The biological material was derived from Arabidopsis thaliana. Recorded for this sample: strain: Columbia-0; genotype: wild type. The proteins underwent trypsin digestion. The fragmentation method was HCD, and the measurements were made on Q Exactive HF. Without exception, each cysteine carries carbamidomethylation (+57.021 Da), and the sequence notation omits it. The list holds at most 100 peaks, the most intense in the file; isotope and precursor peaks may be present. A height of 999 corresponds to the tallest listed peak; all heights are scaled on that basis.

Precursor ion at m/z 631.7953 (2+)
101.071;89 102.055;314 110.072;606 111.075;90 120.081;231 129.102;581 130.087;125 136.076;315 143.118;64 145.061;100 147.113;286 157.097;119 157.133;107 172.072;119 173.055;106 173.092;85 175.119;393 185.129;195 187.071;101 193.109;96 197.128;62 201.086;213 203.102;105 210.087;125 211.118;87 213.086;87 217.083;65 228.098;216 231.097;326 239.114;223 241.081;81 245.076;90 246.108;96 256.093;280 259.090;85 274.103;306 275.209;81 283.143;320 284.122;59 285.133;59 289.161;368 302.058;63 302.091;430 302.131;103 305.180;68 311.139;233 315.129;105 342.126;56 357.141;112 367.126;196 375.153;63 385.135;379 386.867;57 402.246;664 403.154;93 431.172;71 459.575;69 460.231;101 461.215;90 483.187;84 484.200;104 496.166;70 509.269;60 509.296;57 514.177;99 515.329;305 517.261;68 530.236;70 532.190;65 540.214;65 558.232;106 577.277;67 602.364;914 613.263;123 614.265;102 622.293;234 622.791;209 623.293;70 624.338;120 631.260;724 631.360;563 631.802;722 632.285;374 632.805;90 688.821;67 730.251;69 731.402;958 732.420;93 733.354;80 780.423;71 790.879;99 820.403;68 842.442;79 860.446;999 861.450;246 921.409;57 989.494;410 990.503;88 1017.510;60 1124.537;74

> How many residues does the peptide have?
Residues: 11.

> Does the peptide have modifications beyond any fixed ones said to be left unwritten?
Yes, modified as follows: deamidation on N1.

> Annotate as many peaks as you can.
175.12: y1
289.16: y2
402.25: y3
515.33: y4
602.36: y5
731.40: y6
860.45: y7
989.49: y8
173.06: b2
274.10: b3
532.19: b5
842.44: y7-H2O
256.09: b3-H2O
385.14: b4-H2O
514.18: b5-H2O
730.25: b7-H2O
145.06: a2
246.11: a3
203.10: int(TE-CO)
213.09: int(TE-H2O)
217.08: int(ES)
231.10: int(TE)
241.08: int(EE-H2O)
259.09: int(EE)
102.06: E immonium
861.45: y7+i
990.50: y8+i

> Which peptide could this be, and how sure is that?
N(deam)GTEEESILNR (99%)

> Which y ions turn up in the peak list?
y1, y2, y3, y4, y5, y6, y7 and y8.